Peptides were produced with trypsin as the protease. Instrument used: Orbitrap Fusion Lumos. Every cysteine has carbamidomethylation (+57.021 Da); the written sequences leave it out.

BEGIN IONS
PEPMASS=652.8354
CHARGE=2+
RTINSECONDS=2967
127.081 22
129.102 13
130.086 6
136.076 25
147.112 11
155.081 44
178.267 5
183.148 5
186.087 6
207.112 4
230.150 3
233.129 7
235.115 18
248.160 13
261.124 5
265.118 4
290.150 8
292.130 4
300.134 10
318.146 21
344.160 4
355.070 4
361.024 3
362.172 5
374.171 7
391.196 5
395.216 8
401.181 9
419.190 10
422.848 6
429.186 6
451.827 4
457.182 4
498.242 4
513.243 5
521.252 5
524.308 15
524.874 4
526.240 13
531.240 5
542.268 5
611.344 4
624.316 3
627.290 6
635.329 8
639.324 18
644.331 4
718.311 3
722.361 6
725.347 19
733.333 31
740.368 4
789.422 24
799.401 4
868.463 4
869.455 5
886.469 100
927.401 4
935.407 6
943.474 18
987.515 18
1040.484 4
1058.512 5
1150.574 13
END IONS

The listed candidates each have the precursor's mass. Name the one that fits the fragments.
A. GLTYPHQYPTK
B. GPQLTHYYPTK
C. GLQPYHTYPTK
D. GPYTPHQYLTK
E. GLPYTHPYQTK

Option D. b and y ions that find a matching peak: 3 for A, 5 for B, 3 for C, 12 for D and 3 for E.

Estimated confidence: 0.99
Assignments: {"129.102": "y1-H2O", "130.086": "y1-NH3", "136.076": "imm Y", "147.112": "y1", "155.081": "b2", "230.150": "y2-H2O", "233.129": "internal PY-CO", "248.160": "y2", "261.124": "internal PY", "265.118": "internal YT", "290.150": "a3", "292.130": "internal QY", "300.134": "b3-H2O", "318.146": "b3", "344.160": "internal PYT-H2O", "362.172": "internal PYT", "391.196": "a4", "395.216": "y6^2+", "401.181": "b4-H2O", "419.190": "b4", "429.186": "internal HQY", "498.242": "b5-H2O", "524.308": "y4", "526.240": "internal PHQY", "542.268": "internal HQYL", "624.316": "y10^2+", "635.329": "y5-NH3", "639.324": "internal PHQYL", "644.331": "precursor-NH3^2+", "740.368": "internal PHQYLT", "789.422": "y6", "868.463": "y7-H2O", "869.455": "y7-NH3", "886.469": "y7", "927.401": "b8-NH3", "987.515": "y8", "1040.484": "b9-NH3", "1150.574": "y9"}